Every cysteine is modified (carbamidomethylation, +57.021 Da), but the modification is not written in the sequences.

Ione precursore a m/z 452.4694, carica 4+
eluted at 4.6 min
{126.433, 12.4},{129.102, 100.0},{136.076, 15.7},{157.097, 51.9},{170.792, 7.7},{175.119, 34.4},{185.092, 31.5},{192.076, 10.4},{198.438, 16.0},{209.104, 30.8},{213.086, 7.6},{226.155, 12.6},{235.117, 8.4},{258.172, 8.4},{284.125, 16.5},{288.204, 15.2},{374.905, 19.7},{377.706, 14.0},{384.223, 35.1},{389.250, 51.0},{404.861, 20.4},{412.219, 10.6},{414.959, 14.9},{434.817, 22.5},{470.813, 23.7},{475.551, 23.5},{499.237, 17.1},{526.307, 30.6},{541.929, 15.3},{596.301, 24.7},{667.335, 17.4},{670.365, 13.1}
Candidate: SPKAPDAHADM(ox)GSHTIR
Estimated confidence: secure, 99%
PTMs: oxidation on M11 | Formula: C74H119N25O26S | Monoisotopic mass: 1805.8479 Da | Error: +0.3 ppm | Intensity explained: 52% | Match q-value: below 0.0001 | Observed mass: 1805.848 Da | Order taken from the database: S1-P2, P5-D6, H8-M11, G12-S13
Ion assignments: y_1 at 175.119 | y_2 at 288.204 | y_3 at 389.250 | y_4 at 526.307 | y_6 at 670.365 | b_2 at 185.092 | b_3^2 at 157.097 | b_4 at 384.223 | b_6 at 596.301 | b_7 at 667.335 | internal-AH at 209.104 | internal-PD at 213.086 | internal-PK at 226.155 | internal-APD at 284.125 | internal-KAPD at 412.219

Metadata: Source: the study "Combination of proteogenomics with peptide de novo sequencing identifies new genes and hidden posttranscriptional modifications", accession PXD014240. Derived from Sordaria macrospora. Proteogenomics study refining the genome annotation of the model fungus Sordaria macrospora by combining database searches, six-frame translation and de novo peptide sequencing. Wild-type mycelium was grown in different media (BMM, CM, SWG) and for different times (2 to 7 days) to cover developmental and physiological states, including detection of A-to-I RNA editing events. The digestion used trypsin.